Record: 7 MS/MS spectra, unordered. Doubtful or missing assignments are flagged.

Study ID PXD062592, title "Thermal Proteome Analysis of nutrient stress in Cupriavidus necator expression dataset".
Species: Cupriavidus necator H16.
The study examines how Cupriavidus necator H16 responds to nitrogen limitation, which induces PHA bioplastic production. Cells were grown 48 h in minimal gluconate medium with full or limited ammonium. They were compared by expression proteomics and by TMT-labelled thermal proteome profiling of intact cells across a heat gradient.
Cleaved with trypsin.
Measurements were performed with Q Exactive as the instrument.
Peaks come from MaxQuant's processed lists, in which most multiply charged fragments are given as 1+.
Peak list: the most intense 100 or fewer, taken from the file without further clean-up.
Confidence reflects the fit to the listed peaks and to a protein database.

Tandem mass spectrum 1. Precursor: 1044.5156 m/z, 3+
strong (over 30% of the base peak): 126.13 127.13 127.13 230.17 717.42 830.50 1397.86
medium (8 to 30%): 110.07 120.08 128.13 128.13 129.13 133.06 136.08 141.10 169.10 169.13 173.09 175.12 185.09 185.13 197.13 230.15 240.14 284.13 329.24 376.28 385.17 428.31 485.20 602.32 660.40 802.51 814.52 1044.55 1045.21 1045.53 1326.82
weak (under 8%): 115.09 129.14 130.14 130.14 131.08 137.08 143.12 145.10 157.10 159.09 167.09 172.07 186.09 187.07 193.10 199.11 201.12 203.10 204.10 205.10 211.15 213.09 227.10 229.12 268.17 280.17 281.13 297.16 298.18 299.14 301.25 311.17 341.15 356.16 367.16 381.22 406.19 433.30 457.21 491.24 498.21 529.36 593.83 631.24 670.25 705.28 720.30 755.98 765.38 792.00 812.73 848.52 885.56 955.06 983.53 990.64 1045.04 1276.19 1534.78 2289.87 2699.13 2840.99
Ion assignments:
133.06,y1 +N
204.10,y2 +A
406.19,y4 +TT
602.32,y6 +PV
765.38,y7 +Y
329.24,b1 +(+229.16)-V
428.31,b2 +V
529.36,b3 +T
660.40,b4 +M
717.42,b5 +G
830.50,b6 +I
1534.78,b13
186.09,y2-H2O
187.07,y2-NH3
301.25,a1
802.51,a6
268.17,int GIP
280.17,int IPS-H2O
281.13,int PSN-H2O
284.13,int PAD
298.18,int IPS
299.14,int PSN
356.16,int PSNG
385.17,int PADT
485.20,int PSNGE
120.08,imm F
136.08,imm Y
230.17,intact tag
126.13,reporter ion
127.13,reporter ion
127.13,reporter ion
128.13,reporter ion
128.13,reporter ion
129.13,reporter ion
129.14,reporter ion
130.14,reporter ion
130.14,reporter ion
137.08,imm Y+i
Putative IDs:
1. (+229.16)-VVTMGIPSNGEYGIPADTMFGYPVTTAN	0.90
Chemical formula: C137[13C]4H216N31[15N]O44S2; Termini: one end was not made by the enzyme; Residues whose order the peaks leave open: P7-G13, I14-G21, P23-V24

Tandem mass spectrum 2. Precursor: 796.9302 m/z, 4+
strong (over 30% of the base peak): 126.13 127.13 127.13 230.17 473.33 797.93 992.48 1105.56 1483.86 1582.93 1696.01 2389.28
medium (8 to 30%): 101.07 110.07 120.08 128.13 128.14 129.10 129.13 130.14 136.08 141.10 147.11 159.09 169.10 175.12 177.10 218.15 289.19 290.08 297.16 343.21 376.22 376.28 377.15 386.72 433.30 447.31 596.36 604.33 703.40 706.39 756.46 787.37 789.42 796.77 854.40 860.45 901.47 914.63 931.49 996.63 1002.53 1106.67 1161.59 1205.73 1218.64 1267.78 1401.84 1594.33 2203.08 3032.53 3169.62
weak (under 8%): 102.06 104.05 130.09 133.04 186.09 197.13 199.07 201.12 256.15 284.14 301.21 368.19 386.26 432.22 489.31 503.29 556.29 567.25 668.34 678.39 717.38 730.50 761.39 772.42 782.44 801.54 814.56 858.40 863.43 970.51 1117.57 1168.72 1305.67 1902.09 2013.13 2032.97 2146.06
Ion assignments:
376.28,y1 +K(+229.16)
473.33,y2 +P
756.46,y4 +PW
386.26,b2 +(+229.16)-GV
604.33,b4 +MS
789.42,b6 +GQ
860.45,b7 +A
931.49,b8 +A
1002.53,b9 +A
2032.97,b22
2146.06,b23 +L
2203.08,b24 +G
489.31,a3
101.07,imm Q
104.05,imm M
159.09,imm W
230.17,intact tag
126.13,reporter ion
127.13,reporter ion
127.13,reporter ion
128.13,reporter ion
128.14,reporter ion
129.13,reporter ion
130.14,reporter ion
Putative IDs:
1. (+229.16)-GVMSGQAAAPAQAAAAGAGGGELGLLPWPK(+229.16) and a sodium ion in place of a proton (+21.982 Da), position not fixed by the fragments	0.40

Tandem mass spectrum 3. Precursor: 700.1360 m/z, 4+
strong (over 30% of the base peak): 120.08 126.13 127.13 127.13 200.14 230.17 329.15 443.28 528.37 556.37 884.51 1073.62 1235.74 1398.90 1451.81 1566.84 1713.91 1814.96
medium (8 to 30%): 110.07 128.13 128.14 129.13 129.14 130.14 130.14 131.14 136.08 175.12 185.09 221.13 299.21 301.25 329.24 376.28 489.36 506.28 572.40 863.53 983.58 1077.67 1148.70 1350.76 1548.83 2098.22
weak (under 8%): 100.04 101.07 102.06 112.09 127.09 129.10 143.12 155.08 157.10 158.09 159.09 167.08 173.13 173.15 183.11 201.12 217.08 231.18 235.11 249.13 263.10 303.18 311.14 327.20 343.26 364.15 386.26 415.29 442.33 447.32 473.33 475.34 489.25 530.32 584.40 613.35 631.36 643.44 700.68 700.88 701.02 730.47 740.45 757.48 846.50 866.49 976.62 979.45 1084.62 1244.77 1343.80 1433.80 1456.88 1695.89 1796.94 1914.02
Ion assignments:
175.12,y1 +R
506.28,y4 +PSF
863.53,y5 +K(+229.16)
976.62,y6 +I
1077.67,y7 +T
1148.70,y8 +A
1235.74,y9 +S
1350.76,y10 +D
1451.81,y11 +T
1566.84,y12 +D
1713.91,y13 +F
1814.96,y14 +T
1914.02,y15 +V
329.24,b1 +(+229.16)-V
443.28,b2 +N
556.37,b3 +I
884.51,b6 +P(+15.99)SQ
983.58,b7 +V
1084.62,b8 +T
158.09,y1-NH3
489.25,y4-NH3
846.50,y5-NH3
1433.80,y11-H2O
1548.83,y12-H2O
1695.89,y13-H2O
1796.94,y14-H2O
866.49,b6-H2O
301.25,a1
415.29,a2
528.37,a3
157.10,int PS-CO
167.08,int PS-H2O
173.13,int VT-CO
183.11,int VT-H2O
185.09,int PS
201.12,int VT
217.08,int DT
221.13,int TF-CO
235.11,int SF
249.13,int TF
263.10,int FD
311.14,int P(+15.99)SQ-H2O
329.15,int P(+15.99)SQ
364.15,int TFD
572.40,int TIK(+229.16)
643.44,int ATIK(+229.16)
101.07,imm Q
112.09,imm R-NH3
120.08,imm F
230.17,intact tag
126.13,reporter ion
127.13,reporter ion
127.13,reporter ion
128.13,reporter ion
128.14,reporter ion
129.13,reporter ion
129.14,reporter ion
130.14,reporter ion
130.14,reporter ion
131.14,reporter ion
231.18,intact tag+i
Putative IDs:
1. (+229.16)-VNIP(+15.99)SQVTFDTDSATIK(+229.16)PSFR	0.45

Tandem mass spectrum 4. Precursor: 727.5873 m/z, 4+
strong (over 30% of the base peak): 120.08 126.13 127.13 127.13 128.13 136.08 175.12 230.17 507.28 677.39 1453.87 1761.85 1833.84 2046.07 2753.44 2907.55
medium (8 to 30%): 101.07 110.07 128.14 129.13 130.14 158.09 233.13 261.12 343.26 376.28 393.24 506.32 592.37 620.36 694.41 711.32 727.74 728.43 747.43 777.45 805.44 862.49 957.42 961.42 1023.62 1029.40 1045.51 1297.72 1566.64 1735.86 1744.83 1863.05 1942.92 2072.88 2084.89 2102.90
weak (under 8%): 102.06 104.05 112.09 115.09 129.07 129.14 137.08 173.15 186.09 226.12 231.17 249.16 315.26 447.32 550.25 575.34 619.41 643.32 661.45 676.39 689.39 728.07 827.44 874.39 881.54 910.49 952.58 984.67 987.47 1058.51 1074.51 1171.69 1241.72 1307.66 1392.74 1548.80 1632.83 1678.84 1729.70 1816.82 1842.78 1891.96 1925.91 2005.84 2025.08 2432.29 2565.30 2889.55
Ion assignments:
175.12,y1 +R
711.32,y6
874.39,y7 +Y
961.42,y8 +S
1074.51,y9 +L
1566.64,y13
1729.70,y14 +Y
1842.78,y15 +I
2005.84,y16 +Y
2102.90,y17 +P
393.24,b1 +(+229.16)-Y
507.28,b2 +N
620.36,b3 +I
677.39,b4 +G
805.44,b5 +Q
1833.84,b13
158.09,y1-NH3
550.25,y4-NH3
2084.89,y17-H2O
1548.80,b11-H2O
1816.82,b13-NH3
592.37,a3
777.45,a5
101.07,imm Q
104.05,imm M
112.09,imm R-NH3
120.08,imm F
136.08,imm Y
230.17,intact tag
126.13,reporter ion
127.13,reporter ion
127.13,reporter ion
128.13,reporter ion
128.14,reporter ion
129.13,reporter ion
129.14,reporter ion
130.14,reporter ion
137.08,imm Y+i
231.17,intact tag+i
Putative IDs:
1. (+229.16)-YNIGQPYIYPQNDLSYSGNFMR + a calcium ion in place of two protons (+37.947 Da) (site open)	0.90

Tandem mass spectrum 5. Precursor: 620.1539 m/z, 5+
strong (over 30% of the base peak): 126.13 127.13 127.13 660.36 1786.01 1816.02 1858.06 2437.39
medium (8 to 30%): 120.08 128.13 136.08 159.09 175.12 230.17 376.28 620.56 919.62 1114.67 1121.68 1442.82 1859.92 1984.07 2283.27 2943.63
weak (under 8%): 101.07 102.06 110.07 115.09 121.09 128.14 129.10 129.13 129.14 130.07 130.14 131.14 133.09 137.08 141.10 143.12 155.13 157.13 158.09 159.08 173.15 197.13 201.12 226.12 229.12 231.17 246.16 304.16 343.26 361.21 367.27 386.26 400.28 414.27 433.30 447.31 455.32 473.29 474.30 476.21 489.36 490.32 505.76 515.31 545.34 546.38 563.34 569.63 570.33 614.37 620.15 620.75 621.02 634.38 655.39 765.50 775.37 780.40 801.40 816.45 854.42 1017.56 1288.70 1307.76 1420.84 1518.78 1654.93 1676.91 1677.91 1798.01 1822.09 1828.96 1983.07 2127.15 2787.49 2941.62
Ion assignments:
376.28,y1 +K(+229.16)
367.27,y2²⁺ +K(+229.16)
919.62,y3 +W
1121.68,y5 +SD
1307.76,y6 +W
1420.84,y7 +I
1983.07,y13
2437.39,y15 +PK(+229.16)
361.21,b1 +(+229.16)-M
474.30,b2 +L
545.34,b3 +A
660.36,b4 +D
1114.67,b6 +PK(+229.16)
1676.91,b12
620.15,precursor⁵⁺
159.09,imm W
230.17,intact tag
126.13,reporter ion
127.13,reporter ion
127.13,reporter ion
128.13,reporter ion
128.14,reporter ion
129.13,reporter ion
129.14,reporter ion
130.14,reporter ion
131.14,reporter ion
231.17,intact tag+i
1677.91,b12+i
1984.07,y13+i
Putative IDs:
1. (+229.16)-MLADPK(+229.16)PASLGDIWSDWK(+229.16)K(+229.16) with a sodium ion in place of a proton (+21.982 Da); the site is not settled	0.90

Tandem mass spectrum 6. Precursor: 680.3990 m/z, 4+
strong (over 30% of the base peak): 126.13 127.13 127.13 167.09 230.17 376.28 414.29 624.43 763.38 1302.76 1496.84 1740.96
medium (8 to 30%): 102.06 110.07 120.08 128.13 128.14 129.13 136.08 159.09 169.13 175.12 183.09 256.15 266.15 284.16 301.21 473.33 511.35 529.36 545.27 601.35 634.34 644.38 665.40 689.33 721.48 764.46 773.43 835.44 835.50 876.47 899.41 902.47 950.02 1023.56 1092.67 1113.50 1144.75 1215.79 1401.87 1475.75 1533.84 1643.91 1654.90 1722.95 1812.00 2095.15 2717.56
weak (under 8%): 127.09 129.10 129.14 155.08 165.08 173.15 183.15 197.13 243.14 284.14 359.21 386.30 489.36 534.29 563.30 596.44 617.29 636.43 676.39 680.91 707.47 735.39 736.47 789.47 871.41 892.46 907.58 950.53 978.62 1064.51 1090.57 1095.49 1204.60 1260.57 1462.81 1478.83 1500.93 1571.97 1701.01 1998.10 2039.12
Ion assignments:
175.12,y1 +R
545.27,y5
1302.76,y10
1496.84,y11 +H(+57.02)
1643.91,y12 +F
1740.96,y13 +P
1812.00,y14 +A
950.02,y15²⁺ +S
1998.10,y16 +V
2095.15,y17 +P
301.21,b1 +(+229.16)-A
414.29,b2 +L
511.35,b3 +P
624.43,b4 +L
721.48,b5 +P
907.58,b7 +VS
978.62,b8 +A
1478.83,y11-H2O
1722.95,y13-H2O
386.30,a2
596.44,a4
266.15,int PVS-H2O
284.16,int PVS
110.07,imm H
120.08,imm F
230.17,intact tag
126.13,reporter ion
127.13,reporter ion
127.13,reporter ion
128.13,reporter ion
128.14,reporter ion
129.13,reporter ion
129.14,reporter ion
950.53,y15²⁺+i
Putative IDs:
1. (+229.16)-ALPLPVSAPFH(+57.02)SSLLK(+229.16)PASDR	0.75

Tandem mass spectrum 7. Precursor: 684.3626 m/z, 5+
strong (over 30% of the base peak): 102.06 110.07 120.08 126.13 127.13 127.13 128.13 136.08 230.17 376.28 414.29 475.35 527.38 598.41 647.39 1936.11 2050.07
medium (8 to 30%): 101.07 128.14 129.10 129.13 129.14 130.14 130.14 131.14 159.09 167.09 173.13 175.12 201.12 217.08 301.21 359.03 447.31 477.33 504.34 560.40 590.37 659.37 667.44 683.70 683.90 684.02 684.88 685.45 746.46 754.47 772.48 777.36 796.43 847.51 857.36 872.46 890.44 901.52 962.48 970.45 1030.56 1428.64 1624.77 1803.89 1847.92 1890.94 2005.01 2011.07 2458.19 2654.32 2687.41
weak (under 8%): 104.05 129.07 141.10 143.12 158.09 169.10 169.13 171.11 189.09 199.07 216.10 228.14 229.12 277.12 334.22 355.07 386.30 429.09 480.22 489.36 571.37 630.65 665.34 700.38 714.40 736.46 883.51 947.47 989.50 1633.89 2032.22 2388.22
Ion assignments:
376.28,y1 +K(+229.16)
475.35,y2 +V
590.37,y3 +D
647.39,y4 +G
746.46,y5 +V
847.51,y6 +T
1633.89,y13
2388.22,y19
301.21,b1 +(+229.16)-A
414.29,b2 +L
527.38,b3 +L
598.41,b4 +A
772.48,b6 +SS
901.52,b7 +E
1030.56,b8 +E
2458.19,b20
667.44,b5-H2O
754.47,b6-H2O
883.51,b7-H2O
2654.32,b22-H2O
386.30,a2
143.12,int LG-CO
171.11,int LG
173.13,int TV-CO
189.09,int SE-CO
199.07,int SE-H2O
201.12,int TV
217.08,int SE
228.14,int VQ
277.12,int EF
480.22,int H(+57.02)LGD
101.07,imm Q
102.06,imm E
110.07,imm H
120.08,imm F
230.17,intact tag
126.13,reporter ion
127.13,reporter ion
127.13,reporter ion
128.13,reporter ion
128.14,reporter ion
129.13,reporter ion
129.14,reporter ion
130.14,reporter ion
130.14,reporter ion
131.14,reporter ion
Putative IDs:
1. (+229.16)-ALLASSEEFENVQHH(+57.02)LGDHGITVGDVK(+229.16)	0.30
2. (+229.16)-ALLASSEEFENVQHHLGDH(+57.02)GITVGDVK(+229.16)	0.30
3. (+229.16)-ALLASSEEFENVQH(+57.02)HLGDHGITVGDVK(+229.16)	0.10
The doubt is over which residue is modified.